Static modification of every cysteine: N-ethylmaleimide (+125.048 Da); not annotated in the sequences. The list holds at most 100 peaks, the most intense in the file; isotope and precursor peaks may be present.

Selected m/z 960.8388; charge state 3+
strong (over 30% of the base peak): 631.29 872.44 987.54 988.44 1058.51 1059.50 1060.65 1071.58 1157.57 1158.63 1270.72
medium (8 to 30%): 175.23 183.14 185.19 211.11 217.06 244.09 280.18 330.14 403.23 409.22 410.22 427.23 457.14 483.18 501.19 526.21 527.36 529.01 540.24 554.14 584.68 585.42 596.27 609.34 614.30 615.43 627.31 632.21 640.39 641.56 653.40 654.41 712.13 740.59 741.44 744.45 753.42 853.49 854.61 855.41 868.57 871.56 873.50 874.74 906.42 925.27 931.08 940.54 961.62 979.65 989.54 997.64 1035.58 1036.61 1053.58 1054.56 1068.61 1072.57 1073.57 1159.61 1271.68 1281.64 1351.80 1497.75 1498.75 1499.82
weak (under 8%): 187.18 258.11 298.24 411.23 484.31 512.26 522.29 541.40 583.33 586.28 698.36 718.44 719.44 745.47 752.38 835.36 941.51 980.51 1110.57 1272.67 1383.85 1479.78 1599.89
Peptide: GEGTGVLGSLSLPLSELLVADQLCLDR
Probability: 99%
Alternative assignments: none close
Theoretical neutral mass: 2879.4950 Da; Protein: Extended synaptotagmin-1 (ESYT1, Q9BSJ8); Location: 867-893; Species: Homo sapiens; Measured neutral mass: 2879.495 Da
What each peak is:
mz,ion
175.23,y1
187.18,b2
244.09,b3
403.23,y3
483.18,b6-18
484.31,b6-18+i
501.19,b6
596.27,b7-18
614.30,b7
631.29,y4
632.21,y4+i
641.56,b14^2
653.40,b8-18
740.59,b16-18^2
744.45,y5
745.47,y5+i
853.49,b10-18 or b18-18^2
855.41,y6-17
871.56,b10
872.44,y6
873.50,y6+i
940.54,b11-18
941.51,b11-18+i
987.54,y7
988.44,y7+i
1058.51,y8
1059.50,y8+i
1071.58,b12
1072.57,b12+i
1157.57,y9
1158.63,y9+i
1270.72,y10
1271.68,y10+i
1281.64,b14
1383.85,y11
1479.78,b16-18
1497.75,b16
1498.75,b16+i
1599.89,y13

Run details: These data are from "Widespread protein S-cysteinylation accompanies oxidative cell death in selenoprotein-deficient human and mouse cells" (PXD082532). Species in the dataset: Homo sapiens and Mus musculus. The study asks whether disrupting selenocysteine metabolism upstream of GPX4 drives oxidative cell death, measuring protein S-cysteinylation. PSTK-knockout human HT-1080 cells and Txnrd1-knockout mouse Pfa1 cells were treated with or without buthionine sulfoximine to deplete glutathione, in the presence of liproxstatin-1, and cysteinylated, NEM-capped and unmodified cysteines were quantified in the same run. Enzyme used for proteolysis: trypsin. Fragmentation by HCD; spectra measured on Orbitrap Fusion Lumos. Fragment tolerance: 0.5 m/z.